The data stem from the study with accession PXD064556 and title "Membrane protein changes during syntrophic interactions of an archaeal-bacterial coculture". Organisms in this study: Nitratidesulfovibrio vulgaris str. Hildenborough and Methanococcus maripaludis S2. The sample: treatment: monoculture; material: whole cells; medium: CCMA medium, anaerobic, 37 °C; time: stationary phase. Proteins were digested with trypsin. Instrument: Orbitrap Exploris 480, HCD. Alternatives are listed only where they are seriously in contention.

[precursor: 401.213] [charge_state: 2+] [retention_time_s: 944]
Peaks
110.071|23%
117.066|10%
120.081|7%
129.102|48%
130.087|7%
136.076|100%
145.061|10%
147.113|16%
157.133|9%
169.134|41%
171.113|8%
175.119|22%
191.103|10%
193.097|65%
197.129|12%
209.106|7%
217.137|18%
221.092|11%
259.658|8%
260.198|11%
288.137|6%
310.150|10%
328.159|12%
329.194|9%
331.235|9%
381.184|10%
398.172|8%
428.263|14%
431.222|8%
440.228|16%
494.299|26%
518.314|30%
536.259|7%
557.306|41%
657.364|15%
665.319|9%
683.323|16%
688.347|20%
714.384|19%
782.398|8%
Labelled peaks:
y1	147.11
y2	260.20
y3	331.24
y4	494.30
y5	657.36
y6	714.38
b2	145.06
y1-H2O	129.10
y1-NH3	130.09
a2	117.07
int(YYA)	398.17
imm Y	136.08
Sequence: SGYYAIK 99%
PTMs: none
Monoisotopic mass: 800.4069 Da
Bonds covered: 6 of 6
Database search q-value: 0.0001
Protein's organism: Methanococcus maripaludis
Another precursor seems to contribute: LMEVGPR, 2+, precursor 401.22. Ions: y1 175.12, y3 329.19, y4 428.26, y5 557.31, y6 688.35